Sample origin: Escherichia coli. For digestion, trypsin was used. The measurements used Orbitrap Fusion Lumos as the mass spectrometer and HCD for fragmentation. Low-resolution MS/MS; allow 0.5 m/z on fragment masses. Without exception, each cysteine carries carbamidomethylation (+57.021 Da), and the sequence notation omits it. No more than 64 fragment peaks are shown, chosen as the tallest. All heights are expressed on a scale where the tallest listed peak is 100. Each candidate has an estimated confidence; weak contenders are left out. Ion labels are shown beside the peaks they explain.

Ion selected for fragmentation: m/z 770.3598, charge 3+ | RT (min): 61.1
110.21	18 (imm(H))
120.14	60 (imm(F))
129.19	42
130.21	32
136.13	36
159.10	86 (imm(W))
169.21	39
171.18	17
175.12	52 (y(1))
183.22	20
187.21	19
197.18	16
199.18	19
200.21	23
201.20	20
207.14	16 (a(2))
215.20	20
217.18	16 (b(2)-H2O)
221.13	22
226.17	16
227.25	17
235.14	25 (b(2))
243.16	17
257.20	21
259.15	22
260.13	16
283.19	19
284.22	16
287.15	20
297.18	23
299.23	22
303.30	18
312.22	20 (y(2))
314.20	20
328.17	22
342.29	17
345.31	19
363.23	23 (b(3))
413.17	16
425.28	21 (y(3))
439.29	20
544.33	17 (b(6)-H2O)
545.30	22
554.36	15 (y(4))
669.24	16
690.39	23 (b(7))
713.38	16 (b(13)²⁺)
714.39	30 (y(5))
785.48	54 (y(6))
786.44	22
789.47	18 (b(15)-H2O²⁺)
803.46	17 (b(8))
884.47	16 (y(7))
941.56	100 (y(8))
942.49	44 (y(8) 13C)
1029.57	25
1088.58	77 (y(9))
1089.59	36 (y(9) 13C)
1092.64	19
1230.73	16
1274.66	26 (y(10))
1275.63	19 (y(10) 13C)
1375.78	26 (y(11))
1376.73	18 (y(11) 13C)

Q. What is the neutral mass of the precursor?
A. The calculation (m/z − 1.00728) × 3 returns 2308.058 Da.

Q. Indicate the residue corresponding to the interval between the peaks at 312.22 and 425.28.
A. The match is leucine or isoleucine (L/I): gap 113.06, residue mass 113.08.

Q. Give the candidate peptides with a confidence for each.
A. M[Oxidation]SQAGAQLMTWFGVACELHR
Certainty: 0.98
Other candidates: -